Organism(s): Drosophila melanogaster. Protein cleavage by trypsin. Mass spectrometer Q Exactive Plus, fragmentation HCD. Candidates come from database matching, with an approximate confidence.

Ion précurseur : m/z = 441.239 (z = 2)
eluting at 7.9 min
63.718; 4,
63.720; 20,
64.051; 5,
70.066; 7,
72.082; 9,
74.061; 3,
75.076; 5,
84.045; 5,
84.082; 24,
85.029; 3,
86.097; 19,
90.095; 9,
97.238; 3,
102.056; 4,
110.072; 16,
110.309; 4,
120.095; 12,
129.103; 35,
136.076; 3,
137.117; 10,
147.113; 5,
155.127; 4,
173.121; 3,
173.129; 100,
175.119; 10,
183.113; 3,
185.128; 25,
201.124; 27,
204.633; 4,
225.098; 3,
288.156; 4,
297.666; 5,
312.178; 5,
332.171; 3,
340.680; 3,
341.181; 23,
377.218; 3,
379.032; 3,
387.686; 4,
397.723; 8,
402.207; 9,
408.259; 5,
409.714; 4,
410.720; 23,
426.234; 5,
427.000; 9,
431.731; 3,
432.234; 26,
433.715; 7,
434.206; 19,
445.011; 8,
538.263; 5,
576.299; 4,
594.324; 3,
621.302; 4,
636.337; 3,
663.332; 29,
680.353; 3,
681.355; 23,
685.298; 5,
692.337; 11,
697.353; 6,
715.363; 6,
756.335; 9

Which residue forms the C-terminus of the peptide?
Arginine, R.

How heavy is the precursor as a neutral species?
That works out to 880.463 Da: (m/z − 1.00728) × 2.

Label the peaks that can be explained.
imm(E-18) (84.045) | imm(L/I) (86.097) | imm(E) (102.056) | a2 (173.129) | b2-18 (183.113) | y1 (185.128) | b2 (201.124) | b3 (288.156) | y5^2 (297.666) | y6^2 (341.181) | y7^2 (397.723) | y3 (408.259) | precursor-18^2 (432.234) | y5 (594.324) | y6 (681.355) | b7 (697.353)

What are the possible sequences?
SISGEGR[+10.0083]R[+10.0083] [0.98]

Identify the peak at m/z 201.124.
The ion b2 gives the peak at m/z 201.124; it corresponds to the first 2 residues (SI), charge 1+.

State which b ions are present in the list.
b2, b3 and b7.

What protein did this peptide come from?
Regulator of chromosome condensation (Rcc1, P25171), residues 217 to 224.

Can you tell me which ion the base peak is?
The peak at m/z 173.129 is a2: the first 2 residues (SI), charge 1+, minus CO.